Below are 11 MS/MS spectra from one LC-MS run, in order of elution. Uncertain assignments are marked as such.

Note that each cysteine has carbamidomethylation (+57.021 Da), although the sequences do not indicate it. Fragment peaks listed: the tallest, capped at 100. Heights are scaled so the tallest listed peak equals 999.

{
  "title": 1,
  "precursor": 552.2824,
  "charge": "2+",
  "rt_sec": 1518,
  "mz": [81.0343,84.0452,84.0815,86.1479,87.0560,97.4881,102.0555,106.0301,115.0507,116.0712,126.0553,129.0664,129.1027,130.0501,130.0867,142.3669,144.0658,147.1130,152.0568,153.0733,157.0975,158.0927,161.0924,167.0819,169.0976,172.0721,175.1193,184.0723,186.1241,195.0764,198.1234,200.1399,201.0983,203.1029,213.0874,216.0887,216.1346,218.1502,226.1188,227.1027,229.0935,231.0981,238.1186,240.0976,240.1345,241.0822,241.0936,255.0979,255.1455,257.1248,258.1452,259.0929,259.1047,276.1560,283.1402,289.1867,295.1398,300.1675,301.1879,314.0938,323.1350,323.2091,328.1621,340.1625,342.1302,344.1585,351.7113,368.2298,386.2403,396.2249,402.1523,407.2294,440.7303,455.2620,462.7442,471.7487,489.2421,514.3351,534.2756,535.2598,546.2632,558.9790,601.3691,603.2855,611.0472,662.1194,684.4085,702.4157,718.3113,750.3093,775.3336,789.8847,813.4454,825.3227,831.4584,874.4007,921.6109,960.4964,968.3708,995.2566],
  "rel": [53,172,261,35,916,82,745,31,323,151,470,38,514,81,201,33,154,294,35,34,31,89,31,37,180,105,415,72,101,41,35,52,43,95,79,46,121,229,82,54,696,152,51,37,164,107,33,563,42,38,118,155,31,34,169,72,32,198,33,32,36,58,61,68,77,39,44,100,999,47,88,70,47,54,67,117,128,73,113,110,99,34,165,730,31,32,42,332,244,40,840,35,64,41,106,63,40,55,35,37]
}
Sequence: none found
Measured neutral mass: 1102.550 Da

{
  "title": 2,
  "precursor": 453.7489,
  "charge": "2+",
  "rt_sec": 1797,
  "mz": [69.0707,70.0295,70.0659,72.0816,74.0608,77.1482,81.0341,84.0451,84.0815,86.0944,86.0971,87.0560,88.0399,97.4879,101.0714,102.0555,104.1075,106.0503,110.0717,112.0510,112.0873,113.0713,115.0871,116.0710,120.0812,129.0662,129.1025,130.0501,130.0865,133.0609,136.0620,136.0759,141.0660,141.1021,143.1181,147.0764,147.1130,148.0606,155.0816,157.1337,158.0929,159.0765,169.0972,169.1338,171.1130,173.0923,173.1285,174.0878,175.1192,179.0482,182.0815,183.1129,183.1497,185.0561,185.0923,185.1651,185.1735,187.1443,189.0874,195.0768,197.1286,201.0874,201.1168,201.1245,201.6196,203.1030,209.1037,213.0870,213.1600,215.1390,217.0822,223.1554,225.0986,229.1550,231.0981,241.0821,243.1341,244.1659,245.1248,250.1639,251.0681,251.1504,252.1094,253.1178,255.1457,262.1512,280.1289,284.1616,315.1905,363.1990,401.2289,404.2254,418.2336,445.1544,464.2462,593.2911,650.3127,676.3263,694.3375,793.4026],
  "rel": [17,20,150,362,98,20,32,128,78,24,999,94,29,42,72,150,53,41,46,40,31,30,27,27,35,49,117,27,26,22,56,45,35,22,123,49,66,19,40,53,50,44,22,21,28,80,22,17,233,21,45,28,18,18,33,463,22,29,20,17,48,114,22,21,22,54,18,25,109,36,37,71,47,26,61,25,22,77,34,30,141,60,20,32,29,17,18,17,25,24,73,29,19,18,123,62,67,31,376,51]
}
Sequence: IVTETTSR (confidence 98%)
Chemical formula: C37H67N11O15 | Intensity explained: 53% | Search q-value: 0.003 | Measured neutral mass: 905.483 Da
Explained peaks:
m/z 72.08: V immonium
m/z 74.06: T immonium
m/z 84.05: E-H2O immonium
m/z 86.10: L/I immonium
m/z 102.06: E immonium
m/z 112.09: R-NH3 immonium
m/z 158.09: y1-NH3
m/z 173.13: internal VT-CO
m/z 175.12: y1
m/z 183.11: internal VT-H2O
m/z 185.09: internal TT-H2O
m/z 185.17: a2
m/z 189.09: internal TS
m/z 201.12: internal VT
m/z 203.10: internal TT
m/z 213.09: internal TE-H2O
m/z 213.16: b2
m/z 231.10: internal TE
m/z 245.12: y2-NH3
m/z 262.15: y2
m/z 363.20: y3
m/z 464.25: y4
m/z 593.29: y5
m/z 676.33: y6-H2O
m/z 694.34: y6
m/z 793.40: y7

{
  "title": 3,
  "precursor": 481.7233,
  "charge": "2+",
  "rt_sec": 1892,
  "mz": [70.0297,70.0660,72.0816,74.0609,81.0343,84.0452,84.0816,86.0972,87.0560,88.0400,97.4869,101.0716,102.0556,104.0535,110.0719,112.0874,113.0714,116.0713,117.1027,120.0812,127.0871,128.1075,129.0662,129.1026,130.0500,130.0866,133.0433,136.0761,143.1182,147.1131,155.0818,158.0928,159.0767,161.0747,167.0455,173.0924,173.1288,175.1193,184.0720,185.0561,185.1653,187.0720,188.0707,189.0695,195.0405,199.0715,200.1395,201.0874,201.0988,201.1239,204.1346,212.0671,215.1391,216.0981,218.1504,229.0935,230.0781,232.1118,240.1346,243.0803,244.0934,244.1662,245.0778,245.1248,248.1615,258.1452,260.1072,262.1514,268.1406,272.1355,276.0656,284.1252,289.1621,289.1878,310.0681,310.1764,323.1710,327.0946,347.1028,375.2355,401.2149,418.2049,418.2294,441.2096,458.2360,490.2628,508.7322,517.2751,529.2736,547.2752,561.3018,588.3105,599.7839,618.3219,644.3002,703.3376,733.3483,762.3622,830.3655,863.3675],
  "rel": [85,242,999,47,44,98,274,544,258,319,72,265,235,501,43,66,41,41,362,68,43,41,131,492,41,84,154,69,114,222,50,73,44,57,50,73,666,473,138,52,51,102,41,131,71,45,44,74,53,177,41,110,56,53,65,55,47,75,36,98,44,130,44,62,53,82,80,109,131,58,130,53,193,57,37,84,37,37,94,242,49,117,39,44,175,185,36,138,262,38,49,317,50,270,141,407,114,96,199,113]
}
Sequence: no peptide assigned
Measured neutral mass: 961.432 Da

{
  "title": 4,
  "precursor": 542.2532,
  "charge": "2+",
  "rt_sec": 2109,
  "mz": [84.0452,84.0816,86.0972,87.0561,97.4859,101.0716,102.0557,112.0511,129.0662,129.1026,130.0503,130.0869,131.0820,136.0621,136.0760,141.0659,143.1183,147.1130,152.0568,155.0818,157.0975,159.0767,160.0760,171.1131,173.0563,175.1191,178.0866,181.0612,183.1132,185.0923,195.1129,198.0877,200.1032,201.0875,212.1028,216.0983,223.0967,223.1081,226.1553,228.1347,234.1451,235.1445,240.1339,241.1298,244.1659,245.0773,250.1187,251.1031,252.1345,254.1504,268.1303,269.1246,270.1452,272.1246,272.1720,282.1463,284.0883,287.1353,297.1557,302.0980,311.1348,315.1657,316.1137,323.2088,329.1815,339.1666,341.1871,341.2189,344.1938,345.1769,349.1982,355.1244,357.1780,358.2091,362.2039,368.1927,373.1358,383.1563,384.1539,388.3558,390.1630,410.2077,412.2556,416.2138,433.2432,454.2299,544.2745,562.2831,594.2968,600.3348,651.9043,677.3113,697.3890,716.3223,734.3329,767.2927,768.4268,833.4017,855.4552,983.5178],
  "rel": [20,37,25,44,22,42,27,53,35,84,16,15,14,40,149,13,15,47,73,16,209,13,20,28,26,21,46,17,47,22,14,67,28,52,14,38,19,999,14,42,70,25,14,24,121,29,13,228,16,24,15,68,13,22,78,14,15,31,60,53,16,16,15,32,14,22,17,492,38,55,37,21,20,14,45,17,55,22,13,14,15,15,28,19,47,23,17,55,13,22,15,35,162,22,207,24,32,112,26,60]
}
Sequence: no reliable match
Measured neutral mass: 1082.492 Da

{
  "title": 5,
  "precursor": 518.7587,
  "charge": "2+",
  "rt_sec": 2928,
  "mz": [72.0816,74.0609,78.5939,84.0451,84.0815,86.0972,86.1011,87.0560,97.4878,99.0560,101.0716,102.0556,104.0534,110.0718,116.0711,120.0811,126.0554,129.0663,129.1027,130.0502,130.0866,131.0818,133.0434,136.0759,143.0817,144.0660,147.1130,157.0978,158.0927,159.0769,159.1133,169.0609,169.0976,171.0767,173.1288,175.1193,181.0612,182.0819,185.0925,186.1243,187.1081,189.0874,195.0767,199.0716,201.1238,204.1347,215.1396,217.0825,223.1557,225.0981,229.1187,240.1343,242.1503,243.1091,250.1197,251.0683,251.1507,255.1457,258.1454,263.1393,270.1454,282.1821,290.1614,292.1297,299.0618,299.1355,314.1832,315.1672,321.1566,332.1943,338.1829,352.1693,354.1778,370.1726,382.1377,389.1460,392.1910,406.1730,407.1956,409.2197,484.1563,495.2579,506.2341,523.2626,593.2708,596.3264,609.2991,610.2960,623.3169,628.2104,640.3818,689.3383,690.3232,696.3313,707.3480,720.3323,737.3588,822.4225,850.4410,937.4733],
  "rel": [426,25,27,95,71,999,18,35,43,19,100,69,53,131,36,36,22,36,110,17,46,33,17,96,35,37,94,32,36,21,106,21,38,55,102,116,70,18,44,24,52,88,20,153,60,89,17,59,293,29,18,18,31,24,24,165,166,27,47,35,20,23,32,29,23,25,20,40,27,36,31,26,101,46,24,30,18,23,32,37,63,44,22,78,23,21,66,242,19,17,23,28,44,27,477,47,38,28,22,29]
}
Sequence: ESLPSNAYR (confidence 99%)
Chemical formula: C44H69N13O16 | Intensity explained: 47% | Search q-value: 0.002 | Measured neutral mass: 1035.503 Da
Explained peaks:
m/z 84.05: E-H2O immonium
m/z 86.10: L/I immonium
m/z 87.06: N immonium
m/z 102.06: a1
m/z 136.08: Y immonium
m/z 157.10: internal PS-CO
m/z 158.09: y1-NH3
m/z 173.13: internal SL-CO
m/z 175.12: y1
m/z 185.09: internal PS
m/z 189.09: a2
m/z 199.07: b2-H2O
m/z 201.12: internal SL
m/z 217.08: b2
m/z 299.14: internal PSN
m/z 321.16: y2-NH3
m/z 338.18: y2
m/z 354.18: y6^2
m/z 370.17: internal PSNA
m/z 392.19: y3-NH3
m/z 409.22: y3
m/z 506.23: y4-NH3
m/z 523.26: y4
m/z 593.27: y5-NH3
m/z 610.30: y5
m/z 689.34: y6-H2O
m/z 690.32: y6-NH3
m/z 707.35: y6

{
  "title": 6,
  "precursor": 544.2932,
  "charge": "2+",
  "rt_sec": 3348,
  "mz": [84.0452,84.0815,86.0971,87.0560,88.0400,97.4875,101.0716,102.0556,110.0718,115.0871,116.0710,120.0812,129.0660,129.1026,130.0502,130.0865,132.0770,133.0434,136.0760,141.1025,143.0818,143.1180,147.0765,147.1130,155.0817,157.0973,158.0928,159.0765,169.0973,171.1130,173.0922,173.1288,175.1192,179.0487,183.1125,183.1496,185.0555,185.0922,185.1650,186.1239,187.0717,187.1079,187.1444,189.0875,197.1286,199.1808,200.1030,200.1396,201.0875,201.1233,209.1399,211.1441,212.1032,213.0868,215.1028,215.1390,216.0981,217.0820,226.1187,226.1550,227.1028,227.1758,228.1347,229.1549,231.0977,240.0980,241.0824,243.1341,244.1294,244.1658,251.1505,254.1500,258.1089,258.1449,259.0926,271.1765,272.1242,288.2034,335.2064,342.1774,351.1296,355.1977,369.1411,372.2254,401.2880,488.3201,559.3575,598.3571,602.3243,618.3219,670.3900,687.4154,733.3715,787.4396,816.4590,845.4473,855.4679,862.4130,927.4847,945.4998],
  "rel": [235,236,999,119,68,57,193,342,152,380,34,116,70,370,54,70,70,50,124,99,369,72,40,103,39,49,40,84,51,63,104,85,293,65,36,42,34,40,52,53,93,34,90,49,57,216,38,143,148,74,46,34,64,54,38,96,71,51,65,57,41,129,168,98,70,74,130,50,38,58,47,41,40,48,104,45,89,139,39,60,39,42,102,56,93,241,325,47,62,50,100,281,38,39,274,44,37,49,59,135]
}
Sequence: AAEEQASLLR (confidence 99%)
Chemical formula: C45H78N14O17 | Intensity explained: 44% | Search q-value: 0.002 | Measured neutral mass: 1086.572 Da
Explained peaks:
m/z 84.05: E-H2O immonium
m/z 86.10: L/I immonium
m/z 101.07: Q immonium
m/z 102.06: E immonium
m/z 115.09: a2
m/z 143.08: b2
m/z 158.09: y1-NH3
m/z 175.12: y1
m/z 244.13: a3
m/z 271.18: y2-NH3
m/z 272.12: b3
m/z 288.20: y2
m/z 335.21: y6-H2O^2
m/z 401.29: y3
m/z 488.32: y4
m/z 559.36: y5
m/z 670.39: y6-NH3
m/z 687.42: y6
m/z 816.46: y7
m/z 927.48: y8-H2O
m/z 945.50: y8

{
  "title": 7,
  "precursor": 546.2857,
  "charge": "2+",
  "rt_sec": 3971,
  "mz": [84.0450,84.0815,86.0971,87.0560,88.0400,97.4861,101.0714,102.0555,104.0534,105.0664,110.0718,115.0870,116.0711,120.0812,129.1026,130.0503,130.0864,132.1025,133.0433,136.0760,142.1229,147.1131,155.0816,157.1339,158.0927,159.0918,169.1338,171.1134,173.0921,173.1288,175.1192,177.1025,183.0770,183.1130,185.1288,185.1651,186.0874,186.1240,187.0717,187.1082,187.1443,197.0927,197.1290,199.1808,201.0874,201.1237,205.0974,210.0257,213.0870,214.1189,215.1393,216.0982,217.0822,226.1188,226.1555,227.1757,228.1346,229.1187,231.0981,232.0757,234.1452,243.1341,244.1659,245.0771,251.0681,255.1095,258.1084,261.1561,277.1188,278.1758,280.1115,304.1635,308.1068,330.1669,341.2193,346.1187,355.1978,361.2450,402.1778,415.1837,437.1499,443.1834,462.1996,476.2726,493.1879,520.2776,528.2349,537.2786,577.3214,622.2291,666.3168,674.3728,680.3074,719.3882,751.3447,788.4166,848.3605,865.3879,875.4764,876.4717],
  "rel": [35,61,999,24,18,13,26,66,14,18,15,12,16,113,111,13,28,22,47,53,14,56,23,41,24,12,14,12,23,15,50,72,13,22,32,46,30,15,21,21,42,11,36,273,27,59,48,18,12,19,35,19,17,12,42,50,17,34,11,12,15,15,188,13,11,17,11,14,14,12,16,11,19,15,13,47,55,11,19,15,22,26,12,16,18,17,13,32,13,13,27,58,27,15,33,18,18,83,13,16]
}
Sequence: LINACFEPK (confidence 75%)
Measured neutral mass: 1090.557 Da
Explained peaks:
m/z 84.05: E-H2O immonium
m/z 84.08: K-NH3 immonium
m/z 86.10: L/I immonium
m/z 87.06: N immonium
m/z 102.06: E immonium
m/z 120.08: F immonium
m/z 129.10: y1-H2O
m/z 130.09: y1-NH3
m/z 133.04: C(cam) immonium
m/z 147.11: y1
m/z 158.09: internal NA-CO
m/z 186.09: internal NA
m/z 199.18: a2
m/z 226.16: y2-H2O
m/z 227.18: b2
m/z 228.13: internal IN
m/z 232.08: internal AC
m/z 244.17: y2
m/z 277.12: internal FE
m/z 280.11: internal CF-CO
m/z 308.11: internal CF
m/z 341.22: b3
m/z 346.12: internal NAC
m/z 355.20: y3-H2O
m/z 437.15: internal CFE
m/z 493.19: internal NACF
m/z 520.28: y4
m/z 537.28: p-H2O^2
m/z 680.31: y5
m/z 751.34: y6
m/z 848.36: y7-NH3
m/z 865.39: y7

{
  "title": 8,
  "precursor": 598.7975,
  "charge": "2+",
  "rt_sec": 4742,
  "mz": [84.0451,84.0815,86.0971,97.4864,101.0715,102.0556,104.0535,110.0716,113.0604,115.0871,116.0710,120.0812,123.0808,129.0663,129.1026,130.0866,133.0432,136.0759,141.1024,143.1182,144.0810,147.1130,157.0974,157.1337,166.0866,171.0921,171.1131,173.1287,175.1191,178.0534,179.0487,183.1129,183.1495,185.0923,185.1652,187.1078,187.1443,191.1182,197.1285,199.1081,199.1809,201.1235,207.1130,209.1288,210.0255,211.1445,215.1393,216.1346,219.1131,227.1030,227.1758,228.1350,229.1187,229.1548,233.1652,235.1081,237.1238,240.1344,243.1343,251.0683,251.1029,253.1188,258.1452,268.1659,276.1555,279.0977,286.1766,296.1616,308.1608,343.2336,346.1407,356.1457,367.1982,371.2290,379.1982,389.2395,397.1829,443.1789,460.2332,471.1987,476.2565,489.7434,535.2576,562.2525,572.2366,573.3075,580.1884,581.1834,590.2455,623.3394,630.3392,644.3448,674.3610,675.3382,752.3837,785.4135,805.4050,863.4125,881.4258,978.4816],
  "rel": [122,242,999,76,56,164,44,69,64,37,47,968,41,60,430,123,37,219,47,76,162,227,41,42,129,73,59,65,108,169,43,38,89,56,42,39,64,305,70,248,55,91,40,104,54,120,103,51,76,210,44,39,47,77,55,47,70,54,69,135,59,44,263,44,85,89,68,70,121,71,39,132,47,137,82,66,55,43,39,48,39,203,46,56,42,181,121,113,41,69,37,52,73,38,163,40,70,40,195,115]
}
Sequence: FAPEESFLEK (confidence 98%)
Chemical formula: C56H81N11O18 | Intensity explained: 48% | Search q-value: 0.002 | Measured neutral mass: 1195.580 Da
Explained peaks:
m/z 84.05: E-H2O immonium
m/z 84.08: K-NH3 immonium
m/z 86.10: L/I immonium
m/z 102.06: E immonium
m/z 120.08: F immonium
m/z 129.10: y1-H2O
m/z 130.09: y1-NH3
m/z 147.11: y1
m/z 191.12: a2
m/z 219.11: b2
m/z 258.15: y2-H2O
m/z 276.16: y2
m/z 356.15: internal PEE
m/z 371.23: y3-H2O
m/z 389.24: y3
m/z 443.18: internal PEES
m/z 489.74: y8^2
m/z 590.25: internal PEESF
m/z 623.34: y5
m/z 752.38: y6
m/z 863.41: y7-H2O
m/z 881.43: y7
m/z 978.48: y8

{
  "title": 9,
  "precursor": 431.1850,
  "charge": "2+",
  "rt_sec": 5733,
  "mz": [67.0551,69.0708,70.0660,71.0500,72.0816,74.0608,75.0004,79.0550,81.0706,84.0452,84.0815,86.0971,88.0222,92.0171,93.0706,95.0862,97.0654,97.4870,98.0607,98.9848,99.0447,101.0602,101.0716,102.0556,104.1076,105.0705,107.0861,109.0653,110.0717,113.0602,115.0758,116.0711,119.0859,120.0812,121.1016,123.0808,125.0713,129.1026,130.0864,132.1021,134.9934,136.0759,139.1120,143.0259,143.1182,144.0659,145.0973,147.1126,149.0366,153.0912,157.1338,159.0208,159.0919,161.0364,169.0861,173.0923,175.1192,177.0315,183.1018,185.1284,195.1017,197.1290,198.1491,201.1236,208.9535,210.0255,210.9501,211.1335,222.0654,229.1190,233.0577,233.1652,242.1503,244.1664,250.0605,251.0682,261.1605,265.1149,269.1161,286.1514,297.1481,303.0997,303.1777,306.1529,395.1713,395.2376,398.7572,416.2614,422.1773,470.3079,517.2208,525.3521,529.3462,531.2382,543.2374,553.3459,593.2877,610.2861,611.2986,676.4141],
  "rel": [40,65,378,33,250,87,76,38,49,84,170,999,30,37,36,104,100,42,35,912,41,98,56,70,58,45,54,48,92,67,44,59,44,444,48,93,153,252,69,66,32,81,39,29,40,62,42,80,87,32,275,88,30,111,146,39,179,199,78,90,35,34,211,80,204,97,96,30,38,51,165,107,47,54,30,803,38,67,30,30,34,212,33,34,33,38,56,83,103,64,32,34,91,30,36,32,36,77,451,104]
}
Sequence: no confident match
Measured neutral mass: 860.355 Da

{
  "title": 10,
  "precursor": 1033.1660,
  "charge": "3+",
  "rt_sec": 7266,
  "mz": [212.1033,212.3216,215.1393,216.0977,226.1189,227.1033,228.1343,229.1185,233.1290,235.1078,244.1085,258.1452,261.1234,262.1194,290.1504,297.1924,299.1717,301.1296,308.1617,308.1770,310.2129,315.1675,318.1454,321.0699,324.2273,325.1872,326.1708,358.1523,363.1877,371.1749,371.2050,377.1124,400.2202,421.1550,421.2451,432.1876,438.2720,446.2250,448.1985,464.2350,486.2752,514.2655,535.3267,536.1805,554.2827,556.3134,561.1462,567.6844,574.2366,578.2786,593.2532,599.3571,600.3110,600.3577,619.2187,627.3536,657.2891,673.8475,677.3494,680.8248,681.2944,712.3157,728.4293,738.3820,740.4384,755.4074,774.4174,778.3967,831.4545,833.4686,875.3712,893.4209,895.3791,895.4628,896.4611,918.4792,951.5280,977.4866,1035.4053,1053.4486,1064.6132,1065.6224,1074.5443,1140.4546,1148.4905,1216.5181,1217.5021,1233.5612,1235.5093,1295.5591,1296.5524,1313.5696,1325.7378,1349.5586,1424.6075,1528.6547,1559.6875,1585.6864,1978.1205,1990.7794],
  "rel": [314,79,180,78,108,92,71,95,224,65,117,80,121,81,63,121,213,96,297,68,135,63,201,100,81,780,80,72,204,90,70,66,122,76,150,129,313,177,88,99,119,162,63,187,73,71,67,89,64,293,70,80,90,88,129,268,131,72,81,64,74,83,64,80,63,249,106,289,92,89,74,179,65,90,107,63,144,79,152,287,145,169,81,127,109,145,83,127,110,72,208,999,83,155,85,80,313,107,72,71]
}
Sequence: unknown
Measured neutral mass: 3096.476 Da

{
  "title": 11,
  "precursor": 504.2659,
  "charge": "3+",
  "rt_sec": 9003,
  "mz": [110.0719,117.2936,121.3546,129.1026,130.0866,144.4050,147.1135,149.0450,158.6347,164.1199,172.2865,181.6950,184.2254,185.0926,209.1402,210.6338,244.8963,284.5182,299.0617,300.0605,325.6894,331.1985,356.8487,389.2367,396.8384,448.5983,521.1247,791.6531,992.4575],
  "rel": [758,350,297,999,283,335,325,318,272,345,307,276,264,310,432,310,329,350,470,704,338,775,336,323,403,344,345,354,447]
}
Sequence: unknown
Measured neutral mass: 1509.776 Da

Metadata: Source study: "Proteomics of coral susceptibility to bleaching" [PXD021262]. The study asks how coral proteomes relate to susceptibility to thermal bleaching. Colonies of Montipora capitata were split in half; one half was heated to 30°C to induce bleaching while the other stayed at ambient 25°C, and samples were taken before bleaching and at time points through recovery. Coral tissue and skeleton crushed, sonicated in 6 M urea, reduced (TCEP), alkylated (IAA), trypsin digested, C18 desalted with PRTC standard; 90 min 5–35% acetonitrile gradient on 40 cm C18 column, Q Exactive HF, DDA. Conditions of this sample: organism: Montipora capitata; material: coral tissue and skeletal matrix. Proteins were digested with trypsin. The peptide ions were fragmented by HCD.